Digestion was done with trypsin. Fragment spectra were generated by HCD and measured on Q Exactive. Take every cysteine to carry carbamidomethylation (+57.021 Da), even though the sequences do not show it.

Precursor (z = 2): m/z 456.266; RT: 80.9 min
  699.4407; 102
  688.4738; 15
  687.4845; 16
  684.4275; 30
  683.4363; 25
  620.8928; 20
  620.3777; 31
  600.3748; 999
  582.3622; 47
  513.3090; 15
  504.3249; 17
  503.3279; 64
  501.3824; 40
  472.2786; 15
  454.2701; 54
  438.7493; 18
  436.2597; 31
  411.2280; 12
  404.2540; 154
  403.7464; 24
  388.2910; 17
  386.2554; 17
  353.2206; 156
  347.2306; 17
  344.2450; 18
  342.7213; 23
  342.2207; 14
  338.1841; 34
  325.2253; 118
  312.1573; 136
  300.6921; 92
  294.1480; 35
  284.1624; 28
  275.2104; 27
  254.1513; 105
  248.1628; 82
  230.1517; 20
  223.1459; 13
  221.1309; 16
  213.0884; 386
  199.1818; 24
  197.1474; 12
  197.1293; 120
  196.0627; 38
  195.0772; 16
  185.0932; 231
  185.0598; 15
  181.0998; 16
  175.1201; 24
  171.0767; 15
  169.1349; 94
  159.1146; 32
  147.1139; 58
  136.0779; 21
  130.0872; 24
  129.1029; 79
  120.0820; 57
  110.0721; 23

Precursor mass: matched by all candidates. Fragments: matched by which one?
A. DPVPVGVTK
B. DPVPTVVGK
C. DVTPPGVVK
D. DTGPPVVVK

Candidate A.

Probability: 99%
Interpreted peaks: [(129.1029, "y1-H2O"), (130.0872, "y1-NH3"), (147.1139, "y1"), (169.1349, "internal PV-CO"), (185.0932, "a2"), (195.0772, "b2-H2O"), (197.1293, "internal PV"), (213.0884, "b2"), (230.1517, "y2-H2O"), (248.1628, "y2"), (254.1513, "internal PVG"), (284.1624, "a3"), (294.1480, "b3-H2O"), (300.6921, "y6++"), (312.1573, "b3"), (347.2306, "y3"), (353.2206, "internal VPVG"), (404.2540, "y4"), (454.2701, "internal PVGVT"), (503.3279, "y5"), (582.3622, "y6-H2O"), (600.3748, "y6"), (699.4407, "y7")]